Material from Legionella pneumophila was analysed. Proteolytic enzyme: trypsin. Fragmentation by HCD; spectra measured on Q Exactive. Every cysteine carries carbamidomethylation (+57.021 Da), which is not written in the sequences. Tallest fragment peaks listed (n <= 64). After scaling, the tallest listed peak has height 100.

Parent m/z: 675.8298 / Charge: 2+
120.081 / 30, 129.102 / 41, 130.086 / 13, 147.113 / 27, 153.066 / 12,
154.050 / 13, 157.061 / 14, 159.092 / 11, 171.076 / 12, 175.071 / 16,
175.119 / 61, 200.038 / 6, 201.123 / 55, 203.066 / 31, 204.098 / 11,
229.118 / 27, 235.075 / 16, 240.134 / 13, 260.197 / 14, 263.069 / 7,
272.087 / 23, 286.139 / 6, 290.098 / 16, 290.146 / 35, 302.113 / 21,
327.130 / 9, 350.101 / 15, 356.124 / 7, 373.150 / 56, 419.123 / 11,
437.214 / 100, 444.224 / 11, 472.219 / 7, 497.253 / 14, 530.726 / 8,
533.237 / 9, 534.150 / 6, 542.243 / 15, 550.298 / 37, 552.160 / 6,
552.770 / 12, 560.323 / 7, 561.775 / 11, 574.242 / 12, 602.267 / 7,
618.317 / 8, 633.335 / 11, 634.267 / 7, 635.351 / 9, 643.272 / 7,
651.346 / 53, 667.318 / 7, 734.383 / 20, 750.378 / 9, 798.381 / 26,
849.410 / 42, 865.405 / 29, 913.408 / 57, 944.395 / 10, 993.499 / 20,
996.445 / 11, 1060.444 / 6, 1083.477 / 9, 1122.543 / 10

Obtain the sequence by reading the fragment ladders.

Precursor record: m/z 675.8298 | charge 2+ | neutral mass 1349.645 Da.

Reading the y ions from the C-terminus, with water plus a proton (19.018) as the start:
y1 147.113: +128.095 = K
y2 260.197: +113.084 = L/I
y 635.351: +375.154 = a stretch of undetermined residues
y 750.378: +115.027 = D
y 865.405: +115.027 = D
y 993.499: +128.094 = K
y 1122.543: +129.044 = E
Difference between MH+ and the last y ion: 228.11 = perhaps D + L/I, or E + V, or M + P (order unknown)

b ions in order from the N-terminus, measured from a proton (1.007):
b2 229.118: +228.111 = perhaps D + L/I, or E + V, or M + P (order unknown)
b 944.395: +715.277 = a stretch of undetermined residues
Delta (MH+ - H2O - last b): 388.25 = a stretch of undetermined residues

From b 944.395, y 635.351 and the neutral mass: 228.09 = perhaps M + P, or N + N (order unknown)
From b 944.395, y 260.197 and the neutral mass: 147.07 = F

Partial sequence: <gap 228.111>EKDD<gap 228.09>FLK. L is written for L/I.

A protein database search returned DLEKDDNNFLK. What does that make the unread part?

Gap 228.111 -> DL (228.111)
Gap 228.09 -> NN (228.086)
Its calculated mass is 1349.646 Da, and the precursor gives 1349.645.

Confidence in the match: high
Matched peaks: 120.08 = imm(F) | 129.10 = y1-H2O | 130.09 = y1-NH3 | 147.11 = y1 | 201.12 = a2 | 229.12 = b2 | 260.20 = y2 | 497.25 = y8++ | 552.77 = y9-H2O++ | 561.78 = y9++ | 618.32 = y10++ | 635.35 = y5 | 667.32 = p-NH3++ | 750.38 = y6 | 865.41 = y7 | 944.40 = b8 | 993.50 = y8 | 1122.54 = y9
Likely also present: SDSM(ox)DM(ox)TIFDR/2 at m/z 675.27, with 175.12 = y1 | 203.07 = b2 | 290.10 = b3 | 290.15 = y2 | 437.21 = y3 | 550.30 = y4 | 552.16 = b5 | 651.35 = y5 | 798.38 = y6 | 913.41 = y7 | 1060.44 = y8